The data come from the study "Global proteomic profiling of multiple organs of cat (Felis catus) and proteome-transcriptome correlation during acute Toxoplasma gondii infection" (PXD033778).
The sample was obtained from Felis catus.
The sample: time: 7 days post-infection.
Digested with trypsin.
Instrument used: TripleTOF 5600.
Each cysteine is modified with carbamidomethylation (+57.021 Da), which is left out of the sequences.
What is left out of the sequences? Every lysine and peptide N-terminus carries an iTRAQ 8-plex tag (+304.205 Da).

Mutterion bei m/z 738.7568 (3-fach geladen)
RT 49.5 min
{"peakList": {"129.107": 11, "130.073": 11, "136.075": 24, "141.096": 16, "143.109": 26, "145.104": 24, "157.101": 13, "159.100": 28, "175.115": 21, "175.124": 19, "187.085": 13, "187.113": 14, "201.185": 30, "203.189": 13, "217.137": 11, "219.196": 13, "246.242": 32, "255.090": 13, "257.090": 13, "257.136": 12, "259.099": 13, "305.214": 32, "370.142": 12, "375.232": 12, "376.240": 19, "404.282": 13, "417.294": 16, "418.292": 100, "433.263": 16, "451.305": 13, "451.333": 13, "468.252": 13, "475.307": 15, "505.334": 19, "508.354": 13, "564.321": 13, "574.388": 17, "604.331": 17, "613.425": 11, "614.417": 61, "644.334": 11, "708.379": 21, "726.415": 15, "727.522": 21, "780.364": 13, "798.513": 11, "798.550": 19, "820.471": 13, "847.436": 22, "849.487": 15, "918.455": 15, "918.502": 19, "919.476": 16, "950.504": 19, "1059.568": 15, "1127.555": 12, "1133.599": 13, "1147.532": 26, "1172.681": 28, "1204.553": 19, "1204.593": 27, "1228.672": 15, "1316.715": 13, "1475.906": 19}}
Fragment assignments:
* 175.115 = y1
* 375.232 = y3
* 604.331 = y5
* 847.436 = y7
* 918.455 = y8
* 1147.532 = y10
* 1204.553 = y11
* 418.292 = b1
* 614.417 = b3
* 798.550 = b5
Interpretation: IPVIALVGNDAGWTQISR
Estimated confidence: 99%
Other possibilities: none in contention
Cleavages seen: 10 of 17 | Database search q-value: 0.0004 | Taxon: Felis catus | Residues whose order the peaks leave open: P2-V3, I4-A5, L6-V7, N9-D10, G12-W13, T14-Q15, I16-S17